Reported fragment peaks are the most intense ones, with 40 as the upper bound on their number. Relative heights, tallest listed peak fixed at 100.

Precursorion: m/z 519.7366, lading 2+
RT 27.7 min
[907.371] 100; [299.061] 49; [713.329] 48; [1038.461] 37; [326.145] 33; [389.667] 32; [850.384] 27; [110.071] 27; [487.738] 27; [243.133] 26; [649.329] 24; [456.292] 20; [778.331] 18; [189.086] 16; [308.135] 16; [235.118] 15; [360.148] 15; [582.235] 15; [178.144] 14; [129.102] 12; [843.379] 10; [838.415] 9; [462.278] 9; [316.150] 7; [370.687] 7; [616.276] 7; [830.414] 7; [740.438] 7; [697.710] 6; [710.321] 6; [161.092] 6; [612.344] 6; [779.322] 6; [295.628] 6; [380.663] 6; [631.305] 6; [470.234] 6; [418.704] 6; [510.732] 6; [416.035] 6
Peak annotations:
- y5, 616.276
- y6 +P, 713.329
- y7 +H, 850.384
- b2 +TS, 189.086
- b3 +H, 326.145
- b6^2 +PHA, 316.150
- b7 +M(ox), 778.331
- b7^2, 389.667
- b8 +E, 907.371
- y2-H2O, 243.133
- y6-CH4SO, 649.329
- b3-H2O, 308.135
- b7-H2O^2, 380.663
- a2, 161.092
- parent-CH4SO^2, 487.738
- parent-H2O^2, 510.732
- parent, 1038.461
- internal HP, 235.118
- internal PHAM(ox)E, 582.235
- immonium H, 110.071
Assignment: TSHPHAM(ox)EL - 99%
Modifications: oxidation on M7
Elemental formula: C43H67N13O15S
Cleavages seen: 6 of 8
From protein: Triple functional domain protein (TRIO, O75962)
Location: 372-380
Organism: Homo sapiens
Observed mass: 1037.459 Da
Order taken from the database: T1-S2, H5-A6

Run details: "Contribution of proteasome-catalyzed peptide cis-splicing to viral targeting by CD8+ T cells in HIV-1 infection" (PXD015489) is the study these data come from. Sample from Homo sapiens. Sample details: strain: CD4.221 HLA-C*03:03 transfectant; material: B cell line cells; treatment: HIV-1 NL4-3 infection; extract: HLA class I-bound peptides (W6/32 immunoprecipitation). No protease digestion was performed before the peptides were measured. Data were collected on Orbitrap Fusion Lumos.